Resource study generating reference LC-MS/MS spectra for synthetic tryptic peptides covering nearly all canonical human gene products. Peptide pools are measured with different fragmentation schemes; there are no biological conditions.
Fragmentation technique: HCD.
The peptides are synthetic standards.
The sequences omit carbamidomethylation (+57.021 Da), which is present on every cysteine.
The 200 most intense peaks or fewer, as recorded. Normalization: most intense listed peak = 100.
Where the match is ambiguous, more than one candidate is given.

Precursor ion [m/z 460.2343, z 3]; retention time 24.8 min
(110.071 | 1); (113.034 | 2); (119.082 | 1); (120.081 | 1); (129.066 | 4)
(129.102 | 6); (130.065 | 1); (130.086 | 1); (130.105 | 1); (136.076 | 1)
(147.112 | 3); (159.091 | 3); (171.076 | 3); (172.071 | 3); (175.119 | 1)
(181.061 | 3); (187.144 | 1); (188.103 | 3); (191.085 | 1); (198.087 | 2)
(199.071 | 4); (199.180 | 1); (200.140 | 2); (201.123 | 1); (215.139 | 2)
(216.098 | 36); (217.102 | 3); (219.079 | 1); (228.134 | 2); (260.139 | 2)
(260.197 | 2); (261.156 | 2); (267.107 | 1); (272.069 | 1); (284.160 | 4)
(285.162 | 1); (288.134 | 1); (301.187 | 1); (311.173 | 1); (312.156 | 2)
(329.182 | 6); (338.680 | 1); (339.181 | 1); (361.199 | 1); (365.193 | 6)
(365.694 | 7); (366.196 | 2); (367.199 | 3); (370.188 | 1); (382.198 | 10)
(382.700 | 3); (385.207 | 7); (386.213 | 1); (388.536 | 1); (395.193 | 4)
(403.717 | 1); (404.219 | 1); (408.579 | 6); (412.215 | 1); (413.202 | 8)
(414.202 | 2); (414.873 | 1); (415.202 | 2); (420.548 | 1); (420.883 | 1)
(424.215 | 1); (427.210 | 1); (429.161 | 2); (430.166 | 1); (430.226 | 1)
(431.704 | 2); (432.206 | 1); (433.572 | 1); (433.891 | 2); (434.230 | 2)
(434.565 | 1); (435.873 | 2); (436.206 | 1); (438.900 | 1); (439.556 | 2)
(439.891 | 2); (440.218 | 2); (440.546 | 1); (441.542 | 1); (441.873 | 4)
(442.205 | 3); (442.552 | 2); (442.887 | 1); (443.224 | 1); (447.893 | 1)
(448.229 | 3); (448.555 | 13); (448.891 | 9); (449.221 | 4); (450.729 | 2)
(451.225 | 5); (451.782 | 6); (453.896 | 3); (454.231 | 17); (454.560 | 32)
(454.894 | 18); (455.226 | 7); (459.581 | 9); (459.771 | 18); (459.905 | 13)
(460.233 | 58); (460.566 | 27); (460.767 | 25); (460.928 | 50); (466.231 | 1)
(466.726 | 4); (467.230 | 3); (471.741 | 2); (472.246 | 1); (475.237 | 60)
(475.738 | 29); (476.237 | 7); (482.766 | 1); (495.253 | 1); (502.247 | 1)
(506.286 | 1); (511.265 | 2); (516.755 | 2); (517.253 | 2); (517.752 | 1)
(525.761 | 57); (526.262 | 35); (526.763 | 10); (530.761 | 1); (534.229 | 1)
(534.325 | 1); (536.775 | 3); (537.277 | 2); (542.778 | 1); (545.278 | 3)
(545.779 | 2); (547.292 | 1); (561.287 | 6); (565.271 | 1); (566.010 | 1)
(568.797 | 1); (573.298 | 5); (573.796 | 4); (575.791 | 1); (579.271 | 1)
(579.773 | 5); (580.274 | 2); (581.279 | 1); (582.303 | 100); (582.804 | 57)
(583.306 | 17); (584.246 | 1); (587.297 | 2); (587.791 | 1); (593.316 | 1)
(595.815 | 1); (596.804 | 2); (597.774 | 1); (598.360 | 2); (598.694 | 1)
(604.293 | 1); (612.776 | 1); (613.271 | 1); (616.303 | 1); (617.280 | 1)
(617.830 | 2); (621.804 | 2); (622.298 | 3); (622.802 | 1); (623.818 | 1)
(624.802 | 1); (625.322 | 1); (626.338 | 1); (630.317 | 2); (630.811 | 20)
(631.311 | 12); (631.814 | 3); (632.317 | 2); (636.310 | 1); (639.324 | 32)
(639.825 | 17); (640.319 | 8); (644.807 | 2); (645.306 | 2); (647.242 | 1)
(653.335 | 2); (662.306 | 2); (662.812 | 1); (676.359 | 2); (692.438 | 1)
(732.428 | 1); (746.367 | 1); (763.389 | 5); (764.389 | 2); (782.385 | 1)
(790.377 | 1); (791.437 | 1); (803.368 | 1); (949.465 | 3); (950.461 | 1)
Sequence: TNLTWSCRVNK, probability 0.99
Chemical formula: C58H95N19O18S | Neutral mass: 1377.681 Da | Order not shown by the fragments: C7-V9
Annotation: y1 = 147.112, y2 = 261.156, y5 = 676.359, y5++ = 338.680, y6 = 763.389, y6++ = 382.198, y7 = 949.465, y7++ = 475.237, y8++ = 525.761, y9++ = 582.303, y9+++ = 388.536, y10++ = 639.324, b2 = 216.098, b3 = 329.182, b4 = 430.226, b5 = 616.303, y1-H2O = 129.102, y1-NH3 = 130.086, y6-NH3 = 746.367, y7-H2O++ = 466.231, y7-NH3++ = 466.726, y8-H2O++ = 516.755, y8-NH3++ = 517.253, y9-H2O++ = 573.298, y10-H2O++ = 630.317, y10-NH3++ = 630.811, b2-H2O = 198.087, b2-NH3 = 199.071, b3-H2O = 311.173, b3-NH3 = 312.156, b4-H2O = 412.215, b4-NH3 = 413.202, a2 = 188.103, a3 = 301.187, prec-H2O+++ = 454.231, prec-NH3+++ = 454.560, prec+++ = 460.233, int(LT-CO) = 187.144, int(NL-CO) = 200.140, int(LT) = 215.139, int(NL) = 228.134, int(TW-CO) = 260.139, int(TW) = 288.134, imm. W = 159.091, y1-H2O iso1 = 130.105, b2 iso1 = 217.102, y5++ iso1 = 339.181, y6++ iso1 = 382.700, b4-NH3 iso1 = 414.202, prec-NH3+++ iso1 = 454.894, prec-NH3+++ iso2 = 455.226, prec+++ iso1 = 460.566, y7-NH3++ iso1 = 467.230, y7++ iso1 = 475.738, y7++ iso2 = 476.237, y8-NH3++ iso1 = 517.752, y8++ iso1 = 526.262, y8++ iso2 = 526.763, y9-H2O++ iso1 = 573.796, y9++ iso1 = 582.804, y9++ iso2 = 583.306, y10-NH3++ iso1 = 631.311, y10-NH3++ iso2 = 631.814, y10-NH3++ iso3 = 632.317, y10++ iso1 = 639.825, y6 iso1 = 764.389, y7 iso1 = 950.461